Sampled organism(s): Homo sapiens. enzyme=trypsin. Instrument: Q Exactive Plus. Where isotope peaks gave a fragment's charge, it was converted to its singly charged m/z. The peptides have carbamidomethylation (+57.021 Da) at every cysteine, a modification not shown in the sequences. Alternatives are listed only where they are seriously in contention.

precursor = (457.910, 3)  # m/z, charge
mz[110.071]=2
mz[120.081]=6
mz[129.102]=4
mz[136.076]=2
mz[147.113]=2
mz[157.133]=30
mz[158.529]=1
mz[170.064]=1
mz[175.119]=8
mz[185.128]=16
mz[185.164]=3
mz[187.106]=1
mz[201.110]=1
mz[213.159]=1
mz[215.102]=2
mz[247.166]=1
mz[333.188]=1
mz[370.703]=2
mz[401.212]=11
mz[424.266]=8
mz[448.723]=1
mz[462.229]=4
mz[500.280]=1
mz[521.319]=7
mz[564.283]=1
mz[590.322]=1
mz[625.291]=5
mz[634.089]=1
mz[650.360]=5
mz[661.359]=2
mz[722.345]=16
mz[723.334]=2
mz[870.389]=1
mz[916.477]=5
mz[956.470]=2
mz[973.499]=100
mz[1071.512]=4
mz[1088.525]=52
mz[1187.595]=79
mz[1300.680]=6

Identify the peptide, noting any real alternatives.
1. ALVDGPCTQVRR [confident, 99%]

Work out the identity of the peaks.
973.499: y8
1187.595: y10
1088.525: y9
157.133: a2
185.128: b2
401.212: y6-H2O^2+
175.119: y1
1300.680: y11
916.477: y7
185.164: internal-LV-CO
215.102: internal-VD
956.470: y8-NH3
213.159: internal-LV
187.106: internal-VD-CO